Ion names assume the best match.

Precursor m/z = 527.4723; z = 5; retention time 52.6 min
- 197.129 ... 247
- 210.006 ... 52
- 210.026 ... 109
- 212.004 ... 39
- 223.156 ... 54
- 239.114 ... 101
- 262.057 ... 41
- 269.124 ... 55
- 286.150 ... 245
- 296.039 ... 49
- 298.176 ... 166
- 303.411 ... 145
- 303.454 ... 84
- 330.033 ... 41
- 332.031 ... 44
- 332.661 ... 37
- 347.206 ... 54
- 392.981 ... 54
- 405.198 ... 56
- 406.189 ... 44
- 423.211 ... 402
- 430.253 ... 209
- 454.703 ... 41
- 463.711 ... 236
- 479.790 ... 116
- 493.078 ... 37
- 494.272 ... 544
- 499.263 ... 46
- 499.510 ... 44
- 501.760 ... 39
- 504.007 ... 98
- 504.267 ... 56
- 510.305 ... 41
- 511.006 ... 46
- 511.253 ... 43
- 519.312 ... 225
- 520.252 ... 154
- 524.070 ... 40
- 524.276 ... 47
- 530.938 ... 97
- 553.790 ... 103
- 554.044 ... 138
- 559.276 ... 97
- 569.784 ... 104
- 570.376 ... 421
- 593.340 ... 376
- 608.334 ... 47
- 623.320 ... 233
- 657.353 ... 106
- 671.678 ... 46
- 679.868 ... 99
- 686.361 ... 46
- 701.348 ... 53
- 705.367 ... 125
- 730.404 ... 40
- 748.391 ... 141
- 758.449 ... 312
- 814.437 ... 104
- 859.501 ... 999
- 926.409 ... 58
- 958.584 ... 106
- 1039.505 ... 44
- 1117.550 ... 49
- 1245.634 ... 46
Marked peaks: 347.206 (y3 +ATR) | 494.272 (y4 +F) | 593.340 (y5 +V) | 730.404 (y6 +H) | 501.760 (y9 2+ +SQG) | 1117.550 (y10 +D) | 559.276 (y10 2+) | 1245.634 (y11 +K) | 623.320 (y11 2+) | 679.868 (y12 2+ +I) | 748.391 (y13 2+ +H) | 499.263 (y13 3+) | 608.334 (y16 3+ +DIV) | 657.353 (y17 3+ +F) | 686.361 (y18 3+ +S) | 705.367 (y19 3+ +G) | 286.150 (b2 +ER) | 423.211 (b3 +H) | 332.661 (b6 2+ +PGS) | 406.189 (b7 2+ +F) | 926.409 (b8 +D) | 463.711 (b8 2+) | 1039.505 (b9 +I) | 520.252 (b9 2+) | 569.784 (b10 2+ +V) | 269.124 (b2-NH3) | 405.198 (b3-H2O) | 454.703 (b8-H2O 2+) | 511.253 (b9-H2O 2+) | 524.070 (precursor-NH3 5+)
Ranking:
* ERHPGSFDIVHIKDSQGHVFATR [0.99]
Modified residues: none
Formula: C116H177N37O34
Precursor mass error: -0.3 ppm
Bond coverage: 17 of 22
Source protein: 40S ribosomal protein S4 (Dvir\GJ13462, B4LC10)
Protein positions: 199-221
Taxon: Drosophila virilis
Precursor neutral mass: 2632.325 Da
Order taken from the database: E1-R2, S15-G17, A21-R23

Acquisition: The sample was prepared from Drosophila virilis. The study asks how the dosage compensation complex selects X-chromosome binding sites in Drosophila virilis compared with D. melanogaster. FLAG-tagged virilis MSL2 was affinity-purified and its interacting proteins identified by label-free mass spectrometry against FLAG-only control pull-downs, with 4 biological replicates each. The protease here was trypsin. These are HCD spectra acquired on Q Exactive HF.